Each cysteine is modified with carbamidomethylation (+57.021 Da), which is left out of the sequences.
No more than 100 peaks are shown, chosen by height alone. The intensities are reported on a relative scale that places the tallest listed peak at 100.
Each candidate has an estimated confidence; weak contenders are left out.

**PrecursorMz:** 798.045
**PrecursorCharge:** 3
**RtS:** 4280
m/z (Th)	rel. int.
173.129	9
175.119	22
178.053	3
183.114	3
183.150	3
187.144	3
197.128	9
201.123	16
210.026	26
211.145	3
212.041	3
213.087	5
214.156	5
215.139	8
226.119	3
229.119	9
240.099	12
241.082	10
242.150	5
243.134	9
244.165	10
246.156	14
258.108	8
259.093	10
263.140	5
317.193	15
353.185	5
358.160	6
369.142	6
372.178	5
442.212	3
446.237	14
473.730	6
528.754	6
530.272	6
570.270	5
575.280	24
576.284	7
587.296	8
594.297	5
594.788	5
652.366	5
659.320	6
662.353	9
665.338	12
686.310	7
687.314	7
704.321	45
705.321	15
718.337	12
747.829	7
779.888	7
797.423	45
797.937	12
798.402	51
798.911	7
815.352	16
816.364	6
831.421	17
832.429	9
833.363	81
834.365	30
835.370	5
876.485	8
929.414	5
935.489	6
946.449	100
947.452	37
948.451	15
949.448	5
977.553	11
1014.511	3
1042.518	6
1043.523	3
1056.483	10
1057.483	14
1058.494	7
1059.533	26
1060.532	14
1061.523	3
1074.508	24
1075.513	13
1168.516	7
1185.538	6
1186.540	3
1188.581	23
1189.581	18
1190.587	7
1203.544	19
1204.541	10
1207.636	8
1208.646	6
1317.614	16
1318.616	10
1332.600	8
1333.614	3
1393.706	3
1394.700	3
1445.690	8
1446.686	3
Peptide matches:
  KMAQQMLDLEEQLEEEEAAR picked at isotope +1 (90%)
Modifications: none
Bond coverage: 15 of 19
Source protein: Myosin-11 (MYH11, P35749)
Position in protein: 947-966
Organism: Homo sapiens
Observed mass: 2391.113 Da (M+1 peak)
Residues whose order the peaks leave open: K1-Q5
Peak identities:
mz,ion
175.119,y1
201.123,internal LD-CO
214.156,internal QL-CO
215.139,internal LE-CO
229.119,internal LD
240.099,internal EQ-H2O
241.082,internal EE-H2O
242.150,internal QL
243.134,internal LE
246.156,y2
258.108,internal EQ
259.093,internal EE
317.193,y3
358.160,internal DLE
372.178,internal LEE
442.212,b4-NH3
446.237,y4
473.730,b8(2+)
528.754,y9-H2O(2+)
530.272,b9(2+)
570.270,b5-NH3
575.280,y5
576.284,y5+i
587.296,b5
594.788,b10(2+)
659.320,b11(2+)
686.310,y6-H2O
687.314,y6-H2O+i
704.321,y6
705.321,y6+i
718.337,b6
779.888,b13(2+)
815.352,y7-H2O
831.421,b7
832.429,b7+i
833.363,y7
834.365,y7+i
835.370,y7+2i
929.414,b8-NH3
946.449,b8
947.452,b8+i
948.451,b8+2i
949.448,b8+3i
1042.518,b9-NH3
1043.523,b9-NH3+i
1056.483,y9-H2O
1057.483,y9-NH3
1058.494,y9-NH3+i
1059.533,b9
1060.532,b9+i
1074.508,y9
1075.513,y9+i
1185.538,y10-H2O
1186.540,y10-H2O+i
1188.581,b10
1189.581,b10+i
1190.587,b10+2i
1203.544,y10
1204.541,y10+i
1317.614,b11
1318.616,b11+i
1332.600,y11
1333.614,y11+i
1445.690,b12
1446.686,b12+i

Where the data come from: Sample source (organism): Homo sapiens. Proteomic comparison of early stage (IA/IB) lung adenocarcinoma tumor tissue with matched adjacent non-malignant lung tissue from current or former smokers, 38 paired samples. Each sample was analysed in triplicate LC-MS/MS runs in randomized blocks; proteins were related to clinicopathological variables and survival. The sample: material: lung tissue; clinical group: lung adenocarcinoma tumor; method: nanoLC-MS/MS, Q Exactive Plus, data-dependent, label-free. Digestion of the proteins employed trypsin. Method used for fragmentation: HCD.